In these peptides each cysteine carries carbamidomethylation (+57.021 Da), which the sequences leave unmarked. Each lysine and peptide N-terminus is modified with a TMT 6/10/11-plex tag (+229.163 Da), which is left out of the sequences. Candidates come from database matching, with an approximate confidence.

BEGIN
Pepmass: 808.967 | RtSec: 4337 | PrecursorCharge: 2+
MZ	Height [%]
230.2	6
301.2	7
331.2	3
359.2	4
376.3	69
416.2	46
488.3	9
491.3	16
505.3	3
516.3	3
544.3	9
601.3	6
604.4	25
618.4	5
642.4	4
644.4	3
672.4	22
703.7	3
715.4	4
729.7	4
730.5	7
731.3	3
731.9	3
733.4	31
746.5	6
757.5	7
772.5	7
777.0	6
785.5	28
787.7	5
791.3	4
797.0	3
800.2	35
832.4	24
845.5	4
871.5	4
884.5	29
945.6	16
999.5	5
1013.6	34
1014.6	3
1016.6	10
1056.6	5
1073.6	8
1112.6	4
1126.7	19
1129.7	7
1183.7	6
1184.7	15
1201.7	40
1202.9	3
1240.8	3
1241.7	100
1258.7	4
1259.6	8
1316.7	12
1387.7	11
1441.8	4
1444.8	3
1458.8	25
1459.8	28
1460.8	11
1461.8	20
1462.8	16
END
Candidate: ADQQLVEIDK [0.99]
Mods: only the fixed ones | Bond coverage: 9 of 9 | Source protein: Nipped-B-like protein (NIPBL, Q6KC79) | Residues: 2338-2347 | Residues whose order the peaks leave open: none
What each peak is:
b9 1241.7
y1 376.3
b2 416.2
y8 1201.7
p-H2O++ 800.2
b7 1013.6
y4 733.4
b6 884.5
b5 785.5
y3 604.4
y5 832.4
b4 672.4
b8 1126.7
y6 945.6
y2 491.3
y8-NH3 1184.7
y9 1316.7
b3 544.3
y7 1073.6
a5 757.5
b1 301.2
y8++ 601.3
y8-H2O 1183.7
y7-NH3 1056.6
y1-NH3 359.2
y4-H2O 715.4
a3 516.3
a4 644.4
y8 isotope 1202.9
b7 isotope 1014.6

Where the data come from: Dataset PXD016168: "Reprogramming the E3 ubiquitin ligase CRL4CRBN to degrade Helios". Sampled organism(s): Homo sapiens. Experimental condition: run type: fraction series; strain: Jurkat; material: cells; health: T-cell acute lymphoblastic leukemia cell line; time: 4 hours; tmt channels: vehicle (DMSO) x3, ALV1 1 µM, ALV2 1 µM; fraction: 3. Proteolytic enzyme: trypsin. The fragmentation method was CID, and the measurements were made on Orbitrap Fusion Lumos. Expect fragment mass errors of up to 0.5 m/z.